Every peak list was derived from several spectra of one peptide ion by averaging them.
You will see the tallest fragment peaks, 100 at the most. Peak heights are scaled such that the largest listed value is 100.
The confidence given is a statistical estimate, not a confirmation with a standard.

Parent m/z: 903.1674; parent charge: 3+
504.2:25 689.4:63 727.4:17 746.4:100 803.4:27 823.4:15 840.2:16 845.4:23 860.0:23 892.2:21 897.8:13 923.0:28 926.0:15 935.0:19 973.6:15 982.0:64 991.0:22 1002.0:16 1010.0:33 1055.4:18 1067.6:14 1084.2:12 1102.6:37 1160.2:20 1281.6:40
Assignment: EVILSGGAINSPQLLLLSGVGNADELK, probability 0.90
PTMs: none
Molecular formula: C119H203N31O40
Calculated mass: 2706.4804 Da
Matched intensity: 83%
Fragment annotation:
504.2	y4
689.4	y6
727.4	b8
746.4	y7
803.4	b16^2
845.4	y8
860.0	b17^2
923.0	b19-H2O^2
926.0	y18-NH3^2 or y18-H2O^2
935.0	y18^2
982.0	b20^2 or y19-H2O^2
991.0	y19^2
1010.0	b21^2
1055.4	y21^2
1102.6	y11
1160.2	b24^2
1281.6	b26^2

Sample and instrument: Organism: Danio rerio. Fragmentation technique: CID. Fragment masses are of low resolution, good to about 0.5 m/z.